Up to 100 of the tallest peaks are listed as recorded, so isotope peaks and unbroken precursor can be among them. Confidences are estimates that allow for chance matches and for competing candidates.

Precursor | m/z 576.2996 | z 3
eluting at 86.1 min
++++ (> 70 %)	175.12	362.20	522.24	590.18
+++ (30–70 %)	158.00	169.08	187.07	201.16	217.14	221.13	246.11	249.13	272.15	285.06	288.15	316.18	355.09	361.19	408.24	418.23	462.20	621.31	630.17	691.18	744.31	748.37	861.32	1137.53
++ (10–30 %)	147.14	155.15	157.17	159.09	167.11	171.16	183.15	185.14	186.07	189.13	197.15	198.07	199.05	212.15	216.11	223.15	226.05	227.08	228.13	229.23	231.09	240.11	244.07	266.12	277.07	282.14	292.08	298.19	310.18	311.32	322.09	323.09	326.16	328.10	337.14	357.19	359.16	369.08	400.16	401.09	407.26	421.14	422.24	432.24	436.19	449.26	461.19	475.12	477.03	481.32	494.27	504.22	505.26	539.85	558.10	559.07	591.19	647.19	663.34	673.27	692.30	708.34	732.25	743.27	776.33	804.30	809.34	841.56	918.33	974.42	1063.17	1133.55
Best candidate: RGFGGDTLNTSVYIAR 0.99
PTMs: none; Elemental formula: C75H119N23O24; Precursor error: -1.7 ppm; Bond coverage: 13 of 15; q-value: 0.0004; Taxon: Escherichia coli
Fragment matches: y1 at 175.12 | y2 at 246.11 | y3 at 359.16 | y4 at 522.24 | y5 at 621.31 | y5++ at 311.32 | y6 at 708.34 | y7 at 809.34 | y8++ at 462.20 | y10 at 1137.53 | b3 at 361.19 | b4 at 418.23 | b5 at 475.12 | b6 at 590.18 | b7 at 691.18 | b8 at 804.30 | b9 at 918.33 | y4-H2O at 504.22 | b4-H2O at 400.16 | b7-H2O at 673.27 | b6 iso1 at 591.19 | b7 iso1 at 692.30

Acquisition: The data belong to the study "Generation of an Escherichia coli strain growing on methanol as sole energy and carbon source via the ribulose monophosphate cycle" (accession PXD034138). Origin (species): Escherichia coli. Experimental condition: material: cells. Digestion protease: trypsin. Instrument of acquisition: Orbitrap Fusion Lumos. Expect fragment mass errors of up to 0.5 m/z.